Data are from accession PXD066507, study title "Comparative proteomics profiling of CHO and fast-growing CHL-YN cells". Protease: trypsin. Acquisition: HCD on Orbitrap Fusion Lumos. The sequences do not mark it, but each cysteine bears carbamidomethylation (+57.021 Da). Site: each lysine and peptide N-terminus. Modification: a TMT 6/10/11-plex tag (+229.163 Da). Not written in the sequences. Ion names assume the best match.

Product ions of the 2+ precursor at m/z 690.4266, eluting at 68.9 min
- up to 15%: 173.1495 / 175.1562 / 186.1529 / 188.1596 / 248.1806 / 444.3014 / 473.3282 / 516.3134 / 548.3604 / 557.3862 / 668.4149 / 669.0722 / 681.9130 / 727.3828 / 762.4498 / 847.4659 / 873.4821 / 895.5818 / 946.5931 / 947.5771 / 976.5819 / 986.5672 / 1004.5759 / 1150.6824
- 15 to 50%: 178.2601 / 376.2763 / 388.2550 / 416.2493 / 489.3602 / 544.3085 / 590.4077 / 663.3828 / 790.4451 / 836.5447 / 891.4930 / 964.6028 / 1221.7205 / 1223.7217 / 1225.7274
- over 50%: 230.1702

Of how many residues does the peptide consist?
The peptide is 7 residues long.

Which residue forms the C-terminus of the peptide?
Lysine (K)

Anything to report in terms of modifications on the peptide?
Negative.

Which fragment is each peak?
y1+ +K at 376.2763, y2+ +L at 489.3602, y3+ +T at 590.4077, y5+ +FV at 836.5447, y6+ +Q at 964.6028, b1+ +W at 416.2493, b2+ +Q at 544.3085, b4+ +FV at 790.4451, b5+ +T at 891.4930, b6+ +L at 1004.5759, y6-H2O+ at 946.5931, y6-NH3+ at 947.5771, b5-H2O+ at 873.4821, b6-H2O+ at 986.5672, a1+ at 388.2550, a2+ at 516.3134, a3+ at 663.3828, a4+ at 762.4498, a6+ at 976.5819, precursor-NH3++ at 681.9130, tag ion at 230.1702

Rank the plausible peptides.
WQFVTLK
Probability correct: 98%
Next best: none

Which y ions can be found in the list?
y1, y2, y3, y5 and y6.

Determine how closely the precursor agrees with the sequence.
Theory gives m/z 690.4262; the error is then +0.6 ppm.

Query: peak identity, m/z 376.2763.
m/z 376.2763 is labelled y1+, which refers to the last residue (K), charge 1+.

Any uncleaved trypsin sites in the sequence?
No missed cleavages.